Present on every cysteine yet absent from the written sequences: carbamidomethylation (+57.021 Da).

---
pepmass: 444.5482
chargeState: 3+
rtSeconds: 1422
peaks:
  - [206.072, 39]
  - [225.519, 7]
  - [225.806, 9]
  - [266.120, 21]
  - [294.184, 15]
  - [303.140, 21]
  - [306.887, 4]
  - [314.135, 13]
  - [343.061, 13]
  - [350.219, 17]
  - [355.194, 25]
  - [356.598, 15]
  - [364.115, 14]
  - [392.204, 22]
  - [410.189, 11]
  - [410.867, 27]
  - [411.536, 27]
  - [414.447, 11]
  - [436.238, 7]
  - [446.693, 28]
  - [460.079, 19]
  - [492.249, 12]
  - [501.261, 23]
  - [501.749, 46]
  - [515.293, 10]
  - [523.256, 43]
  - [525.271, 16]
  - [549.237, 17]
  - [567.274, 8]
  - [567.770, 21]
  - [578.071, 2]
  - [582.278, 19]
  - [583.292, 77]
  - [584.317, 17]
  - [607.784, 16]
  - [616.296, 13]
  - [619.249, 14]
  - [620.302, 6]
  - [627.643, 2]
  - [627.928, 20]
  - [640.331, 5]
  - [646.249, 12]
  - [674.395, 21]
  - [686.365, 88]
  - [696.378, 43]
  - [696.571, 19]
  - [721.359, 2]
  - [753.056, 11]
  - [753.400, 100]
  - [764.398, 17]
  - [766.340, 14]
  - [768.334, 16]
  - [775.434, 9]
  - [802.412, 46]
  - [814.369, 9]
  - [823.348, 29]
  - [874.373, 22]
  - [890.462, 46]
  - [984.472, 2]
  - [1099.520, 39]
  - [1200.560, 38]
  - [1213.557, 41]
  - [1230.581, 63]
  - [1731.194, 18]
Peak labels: 436.24 [y3], 583.29 [y4], 696.38 [y5], 753.40 [y6], 890.46 [y7], 567.27 [y9 2+], 1230.58 [y10], 410.87 [y10 3+], 314.14 [b3], 501.26 [y8-NH3 2+], 1213.56 [y10-NH3], 619.25 [b6-NH3]
Hits:
1. TPDQHGIFNFR (0.99)
PTMs: none
Elemental formula: C60H86N18O17
Theoretical neutral mass: 1330.6418 Da
Mass error: -14.3 ppm
Matched intensity: 32%
Bonds covered: 8 of 10
Source protein: Dolichyl-diphosphooligosaccharide--protein glycosyltransferase subunit WBP1 (PDIGIT_LOCUS14277, A0A9W4URN5)
Order taken from the database: N9-R11

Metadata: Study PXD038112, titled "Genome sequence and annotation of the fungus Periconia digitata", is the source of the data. Species: Periconia digitata. Mycelium ground in liquid nitrogen, sequential Tris/NaCl/urea/guanidine extraction, reduction, alkylation, trypsin digestion, C18 cleanup; nanoUHPLC timsTOF Pro PASEF DDA, Aurora C18 column, 57 min gradient. The sample: strain: Y3 (CNCM I-4278); material: mycelium. Enzymatic digestion was performed using trypsin. Data acquired on timsTOF Pro.